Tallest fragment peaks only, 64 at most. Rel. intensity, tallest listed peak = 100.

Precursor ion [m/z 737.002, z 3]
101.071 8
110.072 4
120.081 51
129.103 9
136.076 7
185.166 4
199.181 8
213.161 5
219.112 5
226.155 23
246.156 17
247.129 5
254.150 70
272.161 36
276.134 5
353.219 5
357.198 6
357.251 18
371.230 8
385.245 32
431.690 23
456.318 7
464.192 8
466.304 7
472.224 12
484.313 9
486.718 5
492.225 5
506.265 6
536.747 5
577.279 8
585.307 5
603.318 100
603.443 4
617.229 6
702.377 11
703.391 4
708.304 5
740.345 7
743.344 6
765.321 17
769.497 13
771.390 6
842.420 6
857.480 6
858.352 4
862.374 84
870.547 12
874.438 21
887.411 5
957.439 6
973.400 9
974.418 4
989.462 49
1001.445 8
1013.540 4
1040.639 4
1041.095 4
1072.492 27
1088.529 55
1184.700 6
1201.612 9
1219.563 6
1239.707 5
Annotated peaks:
- 246.156: y2+ +AR
- 492.225: y4+ +MD
- 708.304: y6+ +SE
- 765.321: y7+ +G
- 862.374: y8+ +P
- 431.690: y8++
- 464.192: b3+ +YYH
- 577.279: b4+ +L
- 740.345: b5+ +Y
- 887.411: b6+ +F
- 1001.445: b7+ +N
- 1072.492: b8+ +A
- 536.747: b8++
- 1219.563: b9+ +F
- 973.400: y9-NH3+
- 486.718: y9-H2O++
- 617.229: PGSEMD internal
- 101.071: imm Q
- 110.072: imm H
- 120.081: imm F
- 136.076: imm Y
What it could be:
1. YYHLYFNAFQPGSEMDAR: very strong, 99%
Formula: C102H137N25O29S | Theoretical neutral mass: 2207.9735 Da | Explained intensity: 33% | Cleavages seen: 12 of 17 | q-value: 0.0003 | Source protein: Peptidase M1 membrane alanine aminopeptidase (Celly_1304, F0RH91) | Observed mass: 2207.984 Da | Peptide ends: one end was not made by the enzyme | Order taken from the database: Y1-H3, S13-E14, M15-D16, A17-R18

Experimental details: Species listed for the study: Cellulophaga lytica and Pseudosulfitobacter pseudonitzschiae. Sample details: material: cells from agar colonies; medium: RMAR agar (1.2% agar). The enzyme used for digestion was trypsin. For these measurements the instrument was Orbitrap Exploris 480 and fragmentation was done by HCD.